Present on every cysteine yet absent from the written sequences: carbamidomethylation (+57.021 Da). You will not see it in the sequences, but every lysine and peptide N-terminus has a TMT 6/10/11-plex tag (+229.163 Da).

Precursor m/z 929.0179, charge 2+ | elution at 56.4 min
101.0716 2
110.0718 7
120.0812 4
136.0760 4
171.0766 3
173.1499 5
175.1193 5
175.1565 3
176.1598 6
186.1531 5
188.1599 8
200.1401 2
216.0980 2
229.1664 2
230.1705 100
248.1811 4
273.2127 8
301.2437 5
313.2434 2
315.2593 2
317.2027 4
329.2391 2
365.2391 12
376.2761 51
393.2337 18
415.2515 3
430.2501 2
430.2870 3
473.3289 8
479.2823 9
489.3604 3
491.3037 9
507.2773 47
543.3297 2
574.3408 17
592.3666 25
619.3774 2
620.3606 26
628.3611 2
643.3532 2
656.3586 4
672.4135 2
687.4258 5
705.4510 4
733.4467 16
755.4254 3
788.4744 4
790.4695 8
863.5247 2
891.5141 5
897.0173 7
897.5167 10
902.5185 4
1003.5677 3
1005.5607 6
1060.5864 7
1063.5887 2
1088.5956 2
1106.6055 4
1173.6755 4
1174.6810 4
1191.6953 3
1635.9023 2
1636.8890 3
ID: YNILGTNTIM[Oxidation]DK
Conf.: very high, 99%
Next best: nothing close
Share of listed intensity explained: 77%
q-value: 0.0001
Protein match: Heterogeneous nuclear ribonucleoprotein U (Hnrnpu, Q8VEK3)
Order taken from the database: I9-M10
Assignments: intact tag 230.1705, y1 376.2761, b2 507.2773, b3 620.3606, a3 592.3666, b1 393.2337, y3-CH4SO 574.3408, b4 733.4467, a1 365.2391, precursor-CH4SO(2+) isotope 897.5167, a2 479.2823, y2 491.3037, b5 790.4695, y8-CH4SO 1060.5864, precursor-CH4SO(2+) 897.0173, b7 1005.5607, b6 891.5141, y4-CH4SO 687.4258, a4 705.4510, y9-CH4SO isotope 1174.6810, y9-CH4SO 1173.6755, immonium Y 136.0760, y5-CH4SO 788.4744, b8 1106.6055, y6-CH4SO 902.5185, y7-CH4SO 1003.5677, a6 863.5247, b8-H2O 1088.5956, TN internal 216.0980

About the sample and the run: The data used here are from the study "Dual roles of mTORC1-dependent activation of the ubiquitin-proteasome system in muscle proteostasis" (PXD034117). The sample analysed here came from Mus musculus. Experimental condition: material: skeletal muscle. For digestion, trypsin was used. MS/MS acquired on Q Exactive HF.